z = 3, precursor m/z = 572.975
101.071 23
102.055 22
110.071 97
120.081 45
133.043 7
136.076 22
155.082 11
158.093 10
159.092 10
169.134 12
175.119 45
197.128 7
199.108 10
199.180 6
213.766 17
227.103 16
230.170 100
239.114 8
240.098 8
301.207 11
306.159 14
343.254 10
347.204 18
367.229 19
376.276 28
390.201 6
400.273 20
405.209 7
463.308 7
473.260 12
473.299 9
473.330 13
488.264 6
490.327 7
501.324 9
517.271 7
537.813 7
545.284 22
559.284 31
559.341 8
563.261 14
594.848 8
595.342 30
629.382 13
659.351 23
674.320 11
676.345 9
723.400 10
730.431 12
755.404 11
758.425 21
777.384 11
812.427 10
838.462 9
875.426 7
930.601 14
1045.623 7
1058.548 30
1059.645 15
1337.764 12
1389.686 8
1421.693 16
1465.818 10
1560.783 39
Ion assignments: 101.071 is imm(Q) | 102.055 is imm(E) | 120.081 is imm(F) | 158.093 is y1-NH3 | 175.119 is y1 | 230.170 is tag ion | 301.207 is b1 | 347.204 is y3 | 400.273 is b2 | 473.330 is a3 | 501.324 is b3 | 559.284 is y5 | 629.382 is b4 | 730.431 is a5 | 755.404 is y7 | 758.425 is b5 | 812.427 is y8
Candidate sequences:
1. [TMT6plex]-AVTQEFGPVPDTAR (very strong)
Modified residues: a TMT 6/10/11-plex tag on the N-terminus; Molecular formula: C73[13C]4H122N19[15N]O24; Theoretical neutral mass: 1715.9045 Da; Share of listed intensity explained: 38%; Bond coverage: 10 of 13; Protein match: Aconitate hydratase, mitochondrial (ACO2, Q99798); Measured neutral mass: 1715.903 Da; Specificity: one end was not made by the enzyme; Order taken from the database: P8-V9, P10-D11, T12-A13

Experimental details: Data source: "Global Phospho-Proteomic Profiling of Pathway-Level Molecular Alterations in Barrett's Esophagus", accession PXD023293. Organism(s): Homo sapiens. The proteins underwent trypsin digestion. Spectra were acquired on Q Exactive HF-X. Processing: isotope clusters collapsed and converted to charge 1; other peaks left as measured.